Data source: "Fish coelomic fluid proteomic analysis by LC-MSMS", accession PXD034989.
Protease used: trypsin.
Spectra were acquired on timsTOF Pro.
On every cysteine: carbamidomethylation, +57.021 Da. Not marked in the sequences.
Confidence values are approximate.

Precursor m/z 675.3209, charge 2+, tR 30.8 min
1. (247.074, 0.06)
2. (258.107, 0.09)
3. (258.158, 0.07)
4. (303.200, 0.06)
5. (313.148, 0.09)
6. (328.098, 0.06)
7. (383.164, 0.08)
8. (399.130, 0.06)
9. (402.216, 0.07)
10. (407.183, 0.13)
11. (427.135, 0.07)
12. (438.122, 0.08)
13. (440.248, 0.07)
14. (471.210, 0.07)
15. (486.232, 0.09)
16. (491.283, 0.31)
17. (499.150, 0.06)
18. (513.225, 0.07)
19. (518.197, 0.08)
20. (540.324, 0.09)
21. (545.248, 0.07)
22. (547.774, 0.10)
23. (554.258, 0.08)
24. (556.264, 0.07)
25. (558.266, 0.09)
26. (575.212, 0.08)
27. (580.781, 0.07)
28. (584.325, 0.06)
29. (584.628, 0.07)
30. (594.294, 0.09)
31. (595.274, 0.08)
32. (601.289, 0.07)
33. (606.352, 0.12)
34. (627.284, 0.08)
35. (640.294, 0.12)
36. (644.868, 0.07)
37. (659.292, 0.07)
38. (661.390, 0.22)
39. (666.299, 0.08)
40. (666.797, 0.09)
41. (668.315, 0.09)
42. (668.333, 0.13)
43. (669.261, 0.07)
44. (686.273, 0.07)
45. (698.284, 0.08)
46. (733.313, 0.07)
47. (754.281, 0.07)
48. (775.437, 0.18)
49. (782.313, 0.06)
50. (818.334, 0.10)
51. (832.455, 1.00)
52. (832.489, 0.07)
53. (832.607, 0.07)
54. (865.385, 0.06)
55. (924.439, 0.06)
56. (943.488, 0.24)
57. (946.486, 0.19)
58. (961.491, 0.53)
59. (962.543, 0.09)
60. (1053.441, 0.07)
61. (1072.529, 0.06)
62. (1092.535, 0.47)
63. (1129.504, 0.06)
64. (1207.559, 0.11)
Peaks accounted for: 303.200 y(3)+ +VGK, 491.283 y(5)+ +TS, 661.390 y(7)+ +GL, 775.437 y(8)+ +N, 832.455 y(9)+ +G, 961.491 y(10)+ +E, 1092.535 y(11)+ +M, 1207.559 y(12)+ +D, 258.107 b(3)+ +AAD, 518.197 b(5)+ +ME, 575.212 b(6)+ +G, 943.488 y(10)-H2O+, 595.274 y(12)-H2O++, 1129.504 b(12)-NH3+, 666.797 p-NH3++, 247.074 internal DM
Shortlist:
#1 AADMEGNGLTSVGK [99%]
Mods: none; Elemental formula: C54H92N16O22S; Monoisotopic mass: 1348.6293 Da; Mass error: -1.5 ppm; Bond coverage: 8 of 13; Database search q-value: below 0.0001; Protein: Cadherin-1 (LOC115167390, A0A674EMI0); Protein positions: 352-365